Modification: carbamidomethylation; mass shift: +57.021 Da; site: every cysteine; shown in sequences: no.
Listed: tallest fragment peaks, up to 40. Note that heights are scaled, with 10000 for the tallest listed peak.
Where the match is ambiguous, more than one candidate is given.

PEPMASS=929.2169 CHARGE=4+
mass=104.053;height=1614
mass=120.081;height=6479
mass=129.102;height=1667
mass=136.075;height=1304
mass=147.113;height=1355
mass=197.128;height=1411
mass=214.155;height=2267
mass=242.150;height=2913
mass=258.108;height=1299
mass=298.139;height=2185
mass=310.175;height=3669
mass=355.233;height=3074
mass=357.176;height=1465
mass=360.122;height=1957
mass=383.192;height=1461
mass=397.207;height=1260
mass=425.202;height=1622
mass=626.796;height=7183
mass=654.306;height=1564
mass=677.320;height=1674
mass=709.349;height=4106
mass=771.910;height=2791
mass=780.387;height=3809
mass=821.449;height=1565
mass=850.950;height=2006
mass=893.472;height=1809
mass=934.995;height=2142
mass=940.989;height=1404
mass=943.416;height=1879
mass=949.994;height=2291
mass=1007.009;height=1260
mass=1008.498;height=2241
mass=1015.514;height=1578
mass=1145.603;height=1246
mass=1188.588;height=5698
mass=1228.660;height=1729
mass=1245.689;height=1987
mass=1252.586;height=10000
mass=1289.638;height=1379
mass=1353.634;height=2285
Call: QLLLTQADKFSPAEVEQMFALTPM(ox)DLAGNIDYK, 99%
PTMs: oxidation on M24 | Formula: C166H261N39O53S2 | Calculated monoisotopic mass: 3712.8368 Da | Explained intensity: 90% | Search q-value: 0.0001 | Organism: Homo sapiens
What each peak is:
- 1252.59: y11
- 626.80: y11²⁺
- 120.08: imm. F
- 1188.59: y11-CH4SO
- 709.35: y6
- 780.39: y7
- 310.18: y2
- 355.23: b3
- 242.15: b2
- 771.91: b14²⁺
- 949.99: b17²⁺
- 1353.63: y12
- 214.16: a2
- 1008.50: y9
- 298.14: PAE internal
- 1245.69: b11
- 360.12: PM(ox)D internal
- 893.47: y8
- 1228.66: b11-NH3
- 677.32: y12²⁺
- 129.10: y1-H2O
- 425.20: y3
- 104.05: imm. M
- 1015.51: b18²⁺
- 821.45: b15²⁺
- 654.31: PAEVEQ internal
- 357.18: VEQ internal
- 940.99: b17-H2O²⁺
- 1289.64: y12-CH4SO
- 147.11: y1
- 136.08: imm. Y
- 258.11: EQ internal
- 397.21: PAEV internal
- 1007.01: b18-NH3²⁺

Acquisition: Sampled organism(s): Homo sapiens. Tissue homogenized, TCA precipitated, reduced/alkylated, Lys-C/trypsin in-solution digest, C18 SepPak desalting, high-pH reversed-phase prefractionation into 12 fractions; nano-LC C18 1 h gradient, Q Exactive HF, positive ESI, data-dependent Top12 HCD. Proteins were subjected to digestion with trypsin. MS2 fragmentation method: HCD.